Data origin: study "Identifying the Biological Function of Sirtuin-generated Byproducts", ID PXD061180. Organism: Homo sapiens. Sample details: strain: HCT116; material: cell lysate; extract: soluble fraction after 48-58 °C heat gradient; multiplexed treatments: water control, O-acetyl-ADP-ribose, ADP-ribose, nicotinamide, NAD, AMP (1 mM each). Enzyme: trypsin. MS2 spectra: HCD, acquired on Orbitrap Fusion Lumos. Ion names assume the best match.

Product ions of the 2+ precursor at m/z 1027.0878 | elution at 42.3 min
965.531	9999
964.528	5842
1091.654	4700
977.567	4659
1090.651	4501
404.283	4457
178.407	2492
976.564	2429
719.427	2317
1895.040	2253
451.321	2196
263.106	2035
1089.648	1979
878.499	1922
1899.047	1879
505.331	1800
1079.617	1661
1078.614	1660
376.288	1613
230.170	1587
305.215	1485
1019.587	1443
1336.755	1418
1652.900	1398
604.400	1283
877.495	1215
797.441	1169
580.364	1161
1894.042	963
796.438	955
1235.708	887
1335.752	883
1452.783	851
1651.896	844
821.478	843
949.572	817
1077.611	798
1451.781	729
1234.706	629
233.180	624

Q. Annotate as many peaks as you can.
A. 305.215 [cleaved tag], 376.288 [a1], 404.283 [b1], 451.321 [y1], 505.331 [b2], 580.364 [y2], 604.400 [b3], 719.427 [b4], 796.438 [y4], 877.495 [b6], 964.528 [y6], 976.564 [b7], 1077.611 [y7], 1089.648 [b8]

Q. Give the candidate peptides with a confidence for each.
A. [+304.2071]-VTVDTGVIPASEEK[+304.2071]
Probability correct: 0.99
Other contenders: nothing close